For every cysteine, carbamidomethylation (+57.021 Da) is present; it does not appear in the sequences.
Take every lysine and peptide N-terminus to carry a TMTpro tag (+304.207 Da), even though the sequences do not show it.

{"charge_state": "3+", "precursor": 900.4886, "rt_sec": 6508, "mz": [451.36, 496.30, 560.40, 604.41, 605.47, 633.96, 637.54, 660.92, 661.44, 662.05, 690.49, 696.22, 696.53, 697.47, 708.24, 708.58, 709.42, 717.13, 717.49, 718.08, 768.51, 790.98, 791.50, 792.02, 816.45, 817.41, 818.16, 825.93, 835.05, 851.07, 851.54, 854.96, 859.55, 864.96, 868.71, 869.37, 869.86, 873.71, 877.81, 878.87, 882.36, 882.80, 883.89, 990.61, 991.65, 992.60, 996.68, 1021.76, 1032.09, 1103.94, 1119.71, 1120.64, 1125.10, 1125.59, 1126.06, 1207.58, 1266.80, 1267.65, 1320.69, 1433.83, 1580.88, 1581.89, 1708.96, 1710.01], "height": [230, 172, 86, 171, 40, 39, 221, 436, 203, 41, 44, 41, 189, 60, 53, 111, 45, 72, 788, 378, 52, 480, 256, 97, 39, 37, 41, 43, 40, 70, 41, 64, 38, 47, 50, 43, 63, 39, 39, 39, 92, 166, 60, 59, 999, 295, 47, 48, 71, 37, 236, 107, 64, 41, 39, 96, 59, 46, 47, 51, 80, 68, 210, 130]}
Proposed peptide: DYIPVEGELLFQPGEAWK (0.99)
Calculated monoisotopic mass: 2698.4503 Da | Mass error: -2.4 ppm | Intensity explained: 70% | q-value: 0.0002 | Neutral mass: 2698.444 Da
Peak assignments: 991.65 y6; 717.49 b10++; 790.98 b11++; 660.92 b9++; 992.60 y6 isotope; 1119.71 y7; 451.36 y1; 637.54 y2; 1708.96 b12; 696.53 b3; 496.30 y6++; 604.41 b8++; 1710.01 b12 isotope; 708.58 y3; 1120.64 y7 isotope; 1207.58 b8; 560.40 y7++; 1580.88 b11; 1032.09 b16++; 1581.89 b11 isotope; 854.96 b12++; 1125.10 b17++; 697.47 b3 isotope; 1266.80 y8; 1433.83 b10; 1021.76 b6; 996.68 b15++; 1320.69 b9; 1267.65 y8 isotope; 709.42 y3 isotope; 633.96 y8++

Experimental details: The sample is from Homo sapiens. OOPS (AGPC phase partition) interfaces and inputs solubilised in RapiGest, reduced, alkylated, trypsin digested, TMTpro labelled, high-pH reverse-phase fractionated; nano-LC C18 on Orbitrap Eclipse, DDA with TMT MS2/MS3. The sample: material: cultured cells; extract: OOPS interface (RNA-bound proteins); mixed conditions: mesothelioma patient-derived cell lines 7T, 8T, 13T and healthy primary control cells. Proteins were cut into peptides with trypsin. MS2 fragmentation method: CID. Expect fragment mass errors of up to 0.5 m/z.